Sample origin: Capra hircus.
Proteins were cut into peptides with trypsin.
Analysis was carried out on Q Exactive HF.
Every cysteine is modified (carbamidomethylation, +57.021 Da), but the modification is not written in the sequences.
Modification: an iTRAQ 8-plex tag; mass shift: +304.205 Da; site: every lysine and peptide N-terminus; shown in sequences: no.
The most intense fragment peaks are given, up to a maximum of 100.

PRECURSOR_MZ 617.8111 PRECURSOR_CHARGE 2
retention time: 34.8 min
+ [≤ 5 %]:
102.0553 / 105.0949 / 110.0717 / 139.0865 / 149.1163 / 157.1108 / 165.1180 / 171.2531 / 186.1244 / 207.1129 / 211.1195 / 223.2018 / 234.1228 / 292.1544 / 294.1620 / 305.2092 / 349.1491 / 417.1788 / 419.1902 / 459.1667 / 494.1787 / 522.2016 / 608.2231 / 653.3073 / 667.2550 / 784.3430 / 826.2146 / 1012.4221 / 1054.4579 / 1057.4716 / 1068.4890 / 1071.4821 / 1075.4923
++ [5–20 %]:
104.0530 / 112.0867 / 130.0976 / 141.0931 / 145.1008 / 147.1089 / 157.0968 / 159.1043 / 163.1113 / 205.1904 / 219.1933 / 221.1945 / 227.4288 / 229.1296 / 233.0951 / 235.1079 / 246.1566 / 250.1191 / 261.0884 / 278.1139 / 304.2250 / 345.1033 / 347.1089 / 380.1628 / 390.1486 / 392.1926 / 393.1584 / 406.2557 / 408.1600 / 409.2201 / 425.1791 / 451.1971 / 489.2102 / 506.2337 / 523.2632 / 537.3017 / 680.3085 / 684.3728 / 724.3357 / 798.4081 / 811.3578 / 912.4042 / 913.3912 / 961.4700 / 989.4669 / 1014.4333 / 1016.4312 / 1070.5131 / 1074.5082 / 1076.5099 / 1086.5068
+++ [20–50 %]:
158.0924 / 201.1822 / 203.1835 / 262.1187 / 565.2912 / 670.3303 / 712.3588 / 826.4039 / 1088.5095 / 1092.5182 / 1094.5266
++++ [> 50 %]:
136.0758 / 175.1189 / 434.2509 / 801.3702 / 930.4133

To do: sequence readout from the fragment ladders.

The neutral mass of the precursor (m/z 617.8111, 2+) is 1233.608 Da.

y ladder, starting at 19.018 for water plus a proton, read from the C-terminus:
y1 175.1189: +156.1011 = R
y2 246.1566: +71.0377 = A
y3 409.2201: +163.0635 = Y
y4 523.2632: +114.0431 = N
y5 670.3303: +147.0671 = F
y6 801.3702: +131.0399 = M
Subtracting the last y ion from MH+: 433.24 = E with the terminal +304.21

The b ladder begins at 1.007 (a proton) and is read from the N-terminus:
b1 434.2509: +433.2436 = E with the terminal +304.21
b2 565.2912: +131.0403 = M
b3 712.3588: +147.0676 = F
b4 826.4039: +114.0451 = N
b5 989.4669: +163.0630 = Y
How far from the last b ion to MH+ minus water? 227.14 = a gap consistent with A + R, or L/I + N, or Q + V

Result: EMFNYAR, 1233.612 Da (calculated).

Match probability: 99%
Interpreted peaks: 175.1189 is y1, 434.2509 is b1, 136.0758 is imm. Y, 801.3702 is y6, 565.2912 is b2, 826.4039 is b4, 670.3303 is y5, 158.0924 is y1-NH3, 262.1187 is int(FN), 712.3588 is b3, 229.1296 is y2-NH3, 523.2632 is y4, 506.2337 is y4-NH3, 246.1566 is y2, 409.2201 is y3, 392.1926 is y3-NH3, 112.0867 is imm. R-NH3, 104.0530 is imm. M, 278.1139 is int(NY), 393.1584 is int(MFN), 250.1191 is int(NY-CO), 425.1791 is int(FNY), 684.3728 is a3, 537.3017 is a2, 961.4700 is a5, 798.4081 is a4, 406.2557 is a1, 235.1079 is int(YA), 989.4669 is b5, 102.0553 is imm. E, 349.1491 is int(NYA), 784.3430 is y6-NH3, 234.1228 is int(FN-CO), 653.3073 is y5-NH3, 207.1129 is int(YA-CO)